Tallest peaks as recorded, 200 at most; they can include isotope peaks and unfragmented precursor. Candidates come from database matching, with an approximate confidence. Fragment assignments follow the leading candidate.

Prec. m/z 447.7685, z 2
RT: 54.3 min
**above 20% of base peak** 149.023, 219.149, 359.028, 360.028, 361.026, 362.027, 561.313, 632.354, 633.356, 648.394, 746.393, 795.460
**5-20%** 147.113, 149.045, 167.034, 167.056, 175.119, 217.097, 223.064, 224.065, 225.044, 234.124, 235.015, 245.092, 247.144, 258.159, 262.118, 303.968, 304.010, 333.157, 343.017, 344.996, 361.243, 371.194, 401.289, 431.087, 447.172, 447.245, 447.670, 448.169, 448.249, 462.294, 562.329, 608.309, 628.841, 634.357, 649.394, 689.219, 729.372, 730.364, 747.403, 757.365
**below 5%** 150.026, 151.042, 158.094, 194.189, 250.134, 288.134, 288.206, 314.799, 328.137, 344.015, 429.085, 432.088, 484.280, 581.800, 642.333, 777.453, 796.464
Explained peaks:
m/z 147.11: y1
m/z 361.24: y3
m/z 462.29: y4
m/z 648.39: y6
m/z 795.46: y7
m/z 247.14: b2
m/z 777.45: y7-H2O
m/z 219.15: a2
m/z 649.39: y6 iso1
m/z 796.46: y7 iso1
Top hit: VFSVTTIK [98%]
Formula: C42H71N9O12
Theoretical neutral mass: 893.5222 Da
Matched intensity: 18%
Cleavages seen: 5 of 7
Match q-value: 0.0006
Protein match: Synaptic vesicle glycoprotein 2A (sv2a, E7F6Z2)
Protein positions: 383-390
Species: Danio rerio
Observed mass: 893.522 Da
Order not shown by the fragments: S3-V4, T6-I7

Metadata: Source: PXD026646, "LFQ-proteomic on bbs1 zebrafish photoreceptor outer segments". Sample species: Danio rerio. Experimental condition: material: photoreceptor outer segments (retina); genotype: bbs1 knockout; time: adult, 5 months; extract: sucrose gradient enriched outer segments. Cleavage enzyme: trypsin. For these measurements the instrument was Q Exactive HF and fragmentation was done by HCD.